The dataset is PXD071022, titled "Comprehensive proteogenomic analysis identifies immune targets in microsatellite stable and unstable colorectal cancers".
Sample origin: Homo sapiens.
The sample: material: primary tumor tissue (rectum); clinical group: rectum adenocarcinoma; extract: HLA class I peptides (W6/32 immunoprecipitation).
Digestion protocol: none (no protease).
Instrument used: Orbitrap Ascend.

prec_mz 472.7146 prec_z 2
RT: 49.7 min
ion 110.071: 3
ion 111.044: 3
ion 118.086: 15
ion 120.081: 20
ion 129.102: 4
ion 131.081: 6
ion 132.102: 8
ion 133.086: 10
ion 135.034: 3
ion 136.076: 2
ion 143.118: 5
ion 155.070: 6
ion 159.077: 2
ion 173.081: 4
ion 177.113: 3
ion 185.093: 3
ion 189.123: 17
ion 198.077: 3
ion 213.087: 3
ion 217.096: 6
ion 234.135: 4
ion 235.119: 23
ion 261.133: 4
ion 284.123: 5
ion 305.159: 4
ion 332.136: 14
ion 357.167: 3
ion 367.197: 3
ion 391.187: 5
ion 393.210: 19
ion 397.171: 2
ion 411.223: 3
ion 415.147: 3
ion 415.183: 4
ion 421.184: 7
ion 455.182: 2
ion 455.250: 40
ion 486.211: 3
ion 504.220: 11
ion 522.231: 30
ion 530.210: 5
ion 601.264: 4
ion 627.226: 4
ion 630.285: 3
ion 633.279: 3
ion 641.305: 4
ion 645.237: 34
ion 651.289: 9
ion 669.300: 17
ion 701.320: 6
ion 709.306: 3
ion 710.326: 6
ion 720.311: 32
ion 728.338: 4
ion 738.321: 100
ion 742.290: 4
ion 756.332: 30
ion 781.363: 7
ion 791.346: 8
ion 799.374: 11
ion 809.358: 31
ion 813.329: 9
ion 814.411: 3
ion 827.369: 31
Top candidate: DPTTDDPAL - strong
PTMs: none
Theoretical neutral mass: 943.4135 Da
Precursor mass error: +1.3 ppm
Explained intensity: 11%
Taxon: Homo sapiens
Residues the ladder does not order: D1-P2
Ions assigned:
132.102,y1
185.093,a2
213.087,b2
397.171,b4-H2O
415.183,b4
530.210,b5
627.226,b6-H2O
645.237,b6
742.290,b7
813.329,b8